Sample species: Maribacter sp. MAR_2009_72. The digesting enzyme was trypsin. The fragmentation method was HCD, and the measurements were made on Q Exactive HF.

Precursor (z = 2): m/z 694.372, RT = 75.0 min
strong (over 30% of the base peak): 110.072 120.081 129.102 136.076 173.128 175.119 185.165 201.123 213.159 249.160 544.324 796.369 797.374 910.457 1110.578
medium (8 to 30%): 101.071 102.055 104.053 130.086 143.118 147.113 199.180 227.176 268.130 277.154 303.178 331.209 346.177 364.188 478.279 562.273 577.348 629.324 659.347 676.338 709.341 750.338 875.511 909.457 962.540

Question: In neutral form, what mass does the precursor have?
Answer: The m/z less the proton mass (1.00728), all multiplied by 2, is 1386.729 Da.

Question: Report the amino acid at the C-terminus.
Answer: The residue is arginine (R).

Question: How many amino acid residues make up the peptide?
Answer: It contains 14 residues.

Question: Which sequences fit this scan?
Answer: (pyro)-QGVASSGQIVFGVR (very high)

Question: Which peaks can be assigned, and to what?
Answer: 101.071 (immonium Q) | 120.081 (immonium F) | 175.119 (y1+) | 268.130 (b3+) | 331.209 (y3+) | 478.279 (y4+) | 577.348 (y5+) | 875.511 (y8+) | 910.457 (b10+) | 962.540 (y9+)
Likely interfering peptide: IYSLLSFGWSGR, charge 2, m/z 693.37; its peaks: 277.154 (b2+) | 364.188 (b3+) | 562.273 (y5+) | 709.341 (y6+) | 796.369 (y7+) | 909.457 (y8+)